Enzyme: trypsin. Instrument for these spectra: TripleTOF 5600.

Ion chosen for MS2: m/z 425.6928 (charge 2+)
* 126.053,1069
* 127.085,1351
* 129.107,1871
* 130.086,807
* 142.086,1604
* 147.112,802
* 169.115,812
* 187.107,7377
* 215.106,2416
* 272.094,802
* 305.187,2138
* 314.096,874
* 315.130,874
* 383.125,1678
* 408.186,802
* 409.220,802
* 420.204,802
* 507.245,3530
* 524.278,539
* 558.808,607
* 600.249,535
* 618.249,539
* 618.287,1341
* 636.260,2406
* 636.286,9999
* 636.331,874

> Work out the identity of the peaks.
ion	m/z
y1+ +K	147.112
y3+ +SA	305.187
y4+ +D	420.204
y5+ +S	507.245
y6+ +E	636.286
b2+ +DV	215.106
y1-NH3+	130.086
y6-H2O+	618.287
a2+	187.107

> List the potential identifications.
DVESDSAK, almost certain

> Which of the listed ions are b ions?
b2.

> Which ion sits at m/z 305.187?
The identity of the m/z 305.187 peak is y3+: the last 3 residues (SAK), charge 1+.

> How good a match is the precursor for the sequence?
A theoretical m/z of 425.6931 puts the error at -0.6 ppm.